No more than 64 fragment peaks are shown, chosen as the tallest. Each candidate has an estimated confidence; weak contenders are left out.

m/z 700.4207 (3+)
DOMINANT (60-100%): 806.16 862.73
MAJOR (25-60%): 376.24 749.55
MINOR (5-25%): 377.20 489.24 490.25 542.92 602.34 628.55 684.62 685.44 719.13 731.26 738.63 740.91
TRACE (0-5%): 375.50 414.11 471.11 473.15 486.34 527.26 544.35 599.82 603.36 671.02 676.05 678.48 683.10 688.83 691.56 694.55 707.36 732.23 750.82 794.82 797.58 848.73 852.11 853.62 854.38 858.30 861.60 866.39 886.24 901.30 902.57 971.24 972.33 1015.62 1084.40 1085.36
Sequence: [TMT6plex]-QSVDQALLNGLELLK[TMT6plex] (confidence 0.99)
Molecular formula: C88[13C]8H165N21[15N]2O28 | Precursor error: -0.0 ppm | Matched intensity: 79% | Backbone bonds with an ion: 7 of 14 | From protein: Dystonin (Dst, Q91ZU6) | Location: 5487-5501 | Taxon: Mus musculus | Precursor neutral mass: 2098.240 Da
Fragment ions: 376.24 y1; 377.20 y1 M+1; 486.34 b7²⁺; 489.24 y2; 490.25 y2 M+1; 542.92 b8²⁺; 602.34 y3; 603.36 y3 M+1; 628.55 b10²⁺; 684.62 b11²⁺; 694.55 precursor-H2O³⁺; 731.26 y4; 732.23 y4 M+1; 749.55 b12²⁺; 806.16 b13²⁺; 862.73 b14²⁺

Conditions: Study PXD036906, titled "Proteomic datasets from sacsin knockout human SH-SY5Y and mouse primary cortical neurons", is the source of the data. Species of origin: Mus musculus. Digestion enzyme: trypsin. Fragmentation = CID. Fragment tolerance: 0.5 m/z.